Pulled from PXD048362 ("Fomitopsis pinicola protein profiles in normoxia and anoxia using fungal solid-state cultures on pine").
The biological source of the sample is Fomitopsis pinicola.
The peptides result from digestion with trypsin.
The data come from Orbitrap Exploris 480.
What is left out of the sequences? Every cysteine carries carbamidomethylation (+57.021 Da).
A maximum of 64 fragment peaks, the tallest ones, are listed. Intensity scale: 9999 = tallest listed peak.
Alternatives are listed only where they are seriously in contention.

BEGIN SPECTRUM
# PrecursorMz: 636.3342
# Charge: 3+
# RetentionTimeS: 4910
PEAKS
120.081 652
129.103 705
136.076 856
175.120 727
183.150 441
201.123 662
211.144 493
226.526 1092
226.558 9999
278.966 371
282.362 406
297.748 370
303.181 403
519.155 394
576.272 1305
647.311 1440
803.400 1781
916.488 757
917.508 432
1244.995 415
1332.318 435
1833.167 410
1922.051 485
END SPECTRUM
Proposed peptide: VTYDLSAQLLGVAGSEGAR
Reliability: 90%
Mods: none | Formula: C82H135N23O29 | Monoisotopic mass: 1905.9796 Da | Precursor mass error: +0.6 ppm | Intensity explained: 32% | Backbone bonds with an ion: 7 of 18 | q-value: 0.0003
Peak identities:
175.120,y1
303.181,y3
576.272,y6
647.311,y7
803.400,y9
916.488,y10
201.123,b2
136.076,Y immonium